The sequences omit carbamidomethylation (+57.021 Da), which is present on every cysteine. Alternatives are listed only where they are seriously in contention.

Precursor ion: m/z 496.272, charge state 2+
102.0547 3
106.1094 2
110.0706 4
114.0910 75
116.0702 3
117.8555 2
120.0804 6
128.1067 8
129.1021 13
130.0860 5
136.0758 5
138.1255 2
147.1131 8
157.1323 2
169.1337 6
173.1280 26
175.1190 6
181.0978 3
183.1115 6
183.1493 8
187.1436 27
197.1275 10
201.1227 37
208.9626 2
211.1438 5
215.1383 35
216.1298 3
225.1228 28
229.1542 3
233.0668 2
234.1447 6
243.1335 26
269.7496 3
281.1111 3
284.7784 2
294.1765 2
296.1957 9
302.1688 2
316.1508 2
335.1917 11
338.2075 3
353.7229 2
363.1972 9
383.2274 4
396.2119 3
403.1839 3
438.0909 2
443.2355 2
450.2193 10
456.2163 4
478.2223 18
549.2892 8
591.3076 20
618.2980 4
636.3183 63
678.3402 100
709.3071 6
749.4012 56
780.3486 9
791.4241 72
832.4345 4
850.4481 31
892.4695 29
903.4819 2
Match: (+42.01)-VTISVDTSK [strong, 90%]
Modifications: acetylation on the N-terminus; Formula: C42H74N10O17; Matched intensity: 53%; Backbone bonds with an ion: 8 of 8
Fragment assignments: 114.0910: a1, 129.1021: y1-H2O, 130.0860: y1-NH3, 147.1131: y1, 173.1280: internal-IS-CO, 183.1115: internal-IS-H2O, 201.1227: internal-IS, 215.1383: a2, 225.1228: b2-H2O, 234.1447: y2, 243.1335: b2, 302.1688: internal-TIS, 316.1508: internal-VDT, 335.1917: y3, 338.2075: b3-H2O, 403.1839: internal-SVDT, 450.2193: y4, 549.2892: y5, 636.3183: y6, 749.4012: y7, 832.4345: y8-H2O, 850.4481: y8

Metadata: The specimen is from Homo sapiens. Precursor fragmentation: HCD.